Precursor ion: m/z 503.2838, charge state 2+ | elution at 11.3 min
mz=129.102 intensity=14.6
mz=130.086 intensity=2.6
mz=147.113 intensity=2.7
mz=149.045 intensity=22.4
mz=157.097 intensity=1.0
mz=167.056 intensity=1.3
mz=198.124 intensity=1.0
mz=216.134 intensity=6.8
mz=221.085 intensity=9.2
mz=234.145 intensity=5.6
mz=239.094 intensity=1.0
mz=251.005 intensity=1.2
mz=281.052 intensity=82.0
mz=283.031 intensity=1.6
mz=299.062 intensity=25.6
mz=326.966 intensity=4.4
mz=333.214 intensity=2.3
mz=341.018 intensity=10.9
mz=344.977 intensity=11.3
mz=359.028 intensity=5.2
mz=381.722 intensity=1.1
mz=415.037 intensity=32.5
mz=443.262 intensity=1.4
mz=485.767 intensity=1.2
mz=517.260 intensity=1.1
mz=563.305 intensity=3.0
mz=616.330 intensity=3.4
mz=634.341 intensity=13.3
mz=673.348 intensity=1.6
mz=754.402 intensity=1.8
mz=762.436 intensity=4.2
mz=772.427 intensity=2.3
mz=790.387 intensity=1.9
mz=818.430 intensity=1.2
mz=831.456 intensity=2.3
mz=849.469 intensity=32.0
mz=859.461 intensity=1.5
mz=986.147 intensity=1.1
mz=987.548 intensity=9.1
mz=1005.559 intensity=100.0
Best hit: GVSKATEVSK - 0.99
PTMs: none | Molecular formula: C42H76N12O16 | Mass error: +2.8 ppm | Protein match: Melanoma-associated antigen D2 (MAGED2, Q9UNF1) | Protein positions: 62-71 | Measured neutral mass: 1004.553 Da | Stretches of unproven order: G1-V2, T6-E7
Ions assigned:
1005.559	prec
849.469	y8
129.102	a2
634.341	y6
216.134	a3
234.145	y2
762.436	y7
616.330	y6-H2O
563.305	y5
147.113	y1
130.086	y1-NH3
333.214	y3
831.456	y8-H2O
772.427	b8
673.348	b7
859.461	b9
443.262	b5
381.722	y7++
157.097	b2

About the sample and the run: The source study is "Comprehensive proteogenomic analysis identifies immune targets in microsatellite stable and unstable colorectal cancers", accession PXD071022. Organism(s): Homo sapiens. Experimental condition: material: primary tumor tissue (colon); clinical group: gastrointestinal stromal tumor; extract: HLA class I peptides (W6/32 immunoprecipitation). The peptides under study were measured in the absence of a protease digestion step. MS used: Orbitrap Ascend.